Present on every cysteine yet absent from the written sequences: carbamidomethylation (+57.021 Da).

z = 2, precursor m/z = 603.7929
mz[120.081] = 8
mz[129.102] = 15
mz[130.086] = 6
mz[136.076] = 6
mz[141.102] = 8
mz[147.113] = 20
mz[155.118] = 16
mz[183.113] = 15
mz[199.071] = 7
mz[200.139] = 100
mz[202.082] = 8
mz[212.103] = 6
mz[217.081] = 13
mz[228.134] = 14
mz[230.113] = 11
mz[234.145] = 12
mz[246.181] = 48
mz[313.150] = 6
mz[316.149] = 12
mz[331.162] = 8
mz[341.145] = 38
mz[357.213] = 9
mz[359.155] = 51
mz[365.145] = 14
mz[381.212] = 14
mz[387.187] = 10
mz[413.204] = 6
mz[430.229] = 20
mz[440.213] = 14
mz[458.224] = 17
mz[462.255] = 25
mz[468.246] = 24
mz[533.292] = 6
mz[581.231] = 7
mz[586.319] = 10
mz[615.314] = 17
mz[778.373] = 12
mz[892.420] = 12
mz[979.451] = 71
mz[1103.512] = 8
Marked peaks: y1 +K at 147.113, y2 +S at 234.145, y3 +F at 381.212, y4 +S at 468.246, y5 +F at 615.314, y6 +Y at 778.373, y7 +N at 892.420, y8 +S at 979.451, b2 +NI at 228.134, y1-H2O at 129.102, y1-NH3 at 130.086, a2 at 200.139, int(SN) at 202.082, int(SNY) at 365.145, Imm-F at 120.081, Imm-Y at 136.076
Top candidate: NISNYFSFSK [near certain]
Monoisotopic mass: 1205.5717 Da; Precursor mass error: -0.4 ppm; Bonds covered: 8 of 9; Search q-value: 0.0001

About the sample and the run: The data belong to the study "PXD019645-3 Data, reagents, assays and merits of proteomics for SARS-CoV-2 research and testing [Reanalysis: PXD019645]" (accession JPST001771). Recorded for this sample: material: cells. The protease used was trypsin. These spectra were measured on Orbitrap Fusion Lumos.